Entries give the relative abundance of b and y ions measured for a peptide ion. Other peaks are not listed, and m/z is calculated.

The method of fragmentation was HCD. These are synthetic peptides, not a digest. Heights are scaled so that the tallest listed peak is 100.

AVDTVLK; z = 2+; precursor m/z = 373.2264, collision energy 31
147.11   100 [y1] | 171.11   8 [b2] | 260.20   33 [y2] | 286.14   20 [b3] | 337.71   2 [y6(2+)] | 359.27   15 [y3] | 387.19   62 [b4] | 460.31   1 [y4] |
486.26   42 [b5] | 599.34   6 [b6] | 674.41   1 [y6]

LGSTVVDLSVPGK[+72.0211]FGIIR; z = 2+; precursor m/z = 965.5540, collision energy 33
171.11   13 [b2] | 175.12   35 [y1] | 258.14   11 [b3] | 288.20   7 [y2] | 359.19   12 [b4] | 458.26   8 [b5] | 458.31   6 [y4] | 605.38   8 [y5] |
672.36   12 [b7] | 786.46   5 [y14(2+)] | 959.57   100 [y8] | 1058.64   6 [y9] | 1145.67   25 [y10] | 1258.75   12 [y11] | 1373.78   12 [y12] | 1472.85   11 [y13]

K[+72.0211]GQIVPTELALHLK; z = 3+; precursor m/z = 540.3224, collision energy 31
147.11   31 [y1] | 193.61   1 [b3(2+)] | 258.14   30 [b2] | 260.20   18 [y2] | 291.19   3 [y5(2+)] | 299.68   3 [b5(2+)] | 347.73   7 [y6(2+)] | 386.20   83 [b3] |
397.26   33 [y3] | 398.73   2 [b7(2+)] | 412.26   11 [y7(2+)] | 462.78   5 [y8(2+)] | 499.29   100 [b4] | 510.34   22 [y4] | 511.31   47 [y9(2+)] | 560.84   4 [y10(2+)] |
581.38   44 [y5] | 598.36   49 [b5] | 694.46   29 [y6] | 709.92   1 [y13(2+)] | 736.93   1 [b13(2+)] | 823.50   36 [y7] | 924.55   26 [y8] | 1021.60   51 [y9] |
1109.62   1 [b10] | 1120.67   1 [y10] | 1233.76   1 [y11]

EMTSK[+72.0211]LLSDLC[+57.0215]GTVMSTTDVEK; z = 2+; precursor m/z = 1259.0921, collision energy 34
147.11   28 [y1] | 261.09   25 [b2] | 276.16   47 [y2] | 362.14   10 [b3] | 375.22   26 [y3] | 490.25   33 [y4] | 591.30   44 [y5] | 649.29   22 [b5] |
692.35   38 [y6] | 754.85   13 [b13(2+)] | 762.37   28 [b6] | 779.38   100 [y7] | 875.45   15 [b7] | 910.42   96 [y8] | 1009.49   37 [y9] | 1077.51   12 [b9] |
1167.56   66 [y11]

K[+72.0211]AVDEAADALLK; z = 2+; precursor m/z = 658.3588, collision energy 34
147.11   18 [y1] | 260.20   19 [y2] | 272.16   86 [b2] | 371.23   62 [b3] | 373.28   17 [y3] | 379.19   2 [b7(2+)] | 436.70   1 [b8(2+)] | 444.32   28 [y4] |
486.26   7 [b4] | 559.34   11 [y5] | 615.30   3 [b5] | 630.38   19 [y6] | 701.42   28 [y7] | 757.37   3 [b7] | 830.46   26 [y8] | 872.40   6 [b8] |
943.44   6 [b9] | 945.49   81 [y9] | 1044.56   100 [y10] | 1056.52   1 [b10] | 1115.59   42 [y11]

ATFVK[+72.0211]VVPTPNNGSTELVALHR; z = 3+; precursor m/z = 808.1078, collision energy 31
173.09   4 [b2] | 175.12   34 [y1] | 310.18   6 [b5(2+)] | 312.18   22 [y2] | 320.16   20 [b3] | 419.23   15 [b4] | 425.26   12 [y3] | 469.77   1 [y8(2+)] |
496.30   18 [y4] | 595.37   9 [y5] | 619.34   21 [b5] | 655.84   8 [y12(2+)] | 704.37   100 [y13(2+)] | 708.45   9 [y6] | 718.41   15 [b6] | 754.89   13 [y14(2+)] |
803.42   86 [y15(2+)] | 817.48   3 [b7] | 837.49   7 [y7] | 852.96   46 [y16(2+)] | 902.49   2 [y17(2+)] | 914.48   1 [b17(2+)] | 938.54   10 [y8] | 1002.55   3 [y18(2+)] |
1025.57   11 [y9] | 1082.60   6 [y10] | 1112.64   1 [b10] | 1196.64   6 [y11] | 1310.68   3 [y12] | 1407.73   15 [y13] | 1508.78   4 [y14] | 1605.83   11 [y15] |
1704.90   1 [y16]